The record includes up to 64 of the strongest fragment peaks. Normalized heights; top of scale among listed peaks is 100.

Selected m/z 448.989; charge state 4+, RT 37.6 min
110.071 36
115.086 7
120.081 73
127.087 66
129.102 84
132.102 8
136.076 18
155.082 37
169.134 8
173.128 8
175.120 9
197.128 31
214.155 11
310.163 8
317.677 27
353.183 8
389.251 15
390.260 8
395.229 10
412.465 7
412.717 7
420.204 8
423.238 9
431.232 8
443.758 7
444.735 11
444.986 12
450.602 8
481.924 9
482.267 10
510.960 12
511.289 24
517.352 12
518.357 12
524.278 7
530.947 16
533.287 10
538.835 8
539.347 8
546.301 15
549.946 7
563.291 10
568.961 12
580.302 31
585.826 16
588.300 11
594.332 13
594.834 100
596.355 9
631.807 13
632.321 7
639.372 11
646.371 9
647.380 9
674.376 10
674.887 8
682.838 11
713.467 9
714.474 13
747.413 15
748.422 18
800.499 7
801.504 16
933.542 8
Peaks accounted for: y1 +R 175.120; y5²⁺ 317.677; y9²⁺ 524.278; y14⁴⁺ 431.232; b10²⁺ 580.302; b11²⁺ +C 631.807; precursor-NH3⁴⁺ 444.735; Imm-F 120.081; precursor-NH3⁴⁺ iso1 444.986
ID: ANFTRRNLADCLRSR [90%]
Elemental formula: C73H125N29O22S
Intensity explained: 18%
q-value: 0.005
Measured neutral mass: 1791.927 Da
Residues the ladder does not order: N2-R6, N7-D10, L12-S14

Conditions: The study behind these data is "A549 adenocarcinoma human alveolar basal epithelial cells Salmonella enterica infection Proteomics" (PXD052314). The study's record names Escherichia coli and Homo sapiens. Sample conditions: strain: A549; material: cells. The experiment did not involve protease digestion of the sample. Precursors were fragmented using HCD; instrument: Orbitrap Exploris 480.